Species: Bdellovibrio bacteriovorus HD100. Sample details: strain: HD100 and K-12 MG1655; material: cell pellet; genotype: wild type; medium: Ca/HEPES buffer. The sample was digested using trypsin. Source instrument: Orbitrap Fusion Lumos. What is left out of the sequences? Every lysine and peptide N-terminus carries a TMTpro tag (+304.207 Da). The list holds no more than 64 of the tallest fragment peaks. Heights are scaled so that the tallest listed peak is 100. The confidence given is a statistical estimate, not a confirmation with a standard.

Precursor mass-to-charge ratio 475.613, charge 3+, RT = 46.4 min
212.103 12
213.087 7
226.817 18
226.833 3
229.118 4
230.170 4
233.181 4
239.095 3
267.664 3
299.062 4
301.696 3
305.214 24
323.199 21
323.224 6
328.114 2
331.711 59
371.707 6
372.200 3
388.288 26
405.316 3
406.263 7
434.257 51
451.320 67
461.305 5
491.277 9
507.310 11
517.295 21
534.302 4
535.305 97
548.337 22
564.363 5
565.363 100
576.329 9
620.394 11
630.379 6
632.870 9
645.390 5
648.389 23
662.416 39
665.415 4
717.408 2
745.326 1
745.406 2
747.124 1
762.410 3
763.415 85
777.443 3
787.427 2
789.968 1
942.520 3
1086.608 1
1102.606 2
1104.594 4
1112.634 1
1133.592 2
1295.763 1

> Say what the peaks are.
int PN 212.103, int DP 213.087, int LD 229.118, intact tag 305.214, y3-NH3^2 323.199, y3^2 331.711, a1 406.263, b1 434.257, y1 451.320, a2 507.310, b2-H2O 517.295, b2 535.305, y2-NH3 548.337, y2 565.363, a3 620.394, b3-H2O 630.379, y3-NH3 645.390, b3 648.389, y3 662.416, b4-H2O 745.406, b4 763.415, y4 777.443

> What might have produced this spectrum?
ETLDPNK (prob. 0.99)

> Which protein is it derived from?
Energy-dependent translational throttle protein EttA (ettA, Q6MNC7), residues 400 to 406.

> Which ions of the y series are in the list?
y1, y2, y3 and y4.

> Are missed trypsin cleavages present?
The peptide contains none.

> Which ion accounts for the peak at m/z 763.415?
What appears at m/z 763.415 is b4, namely the first 4 residues (ETLD), charge 1+.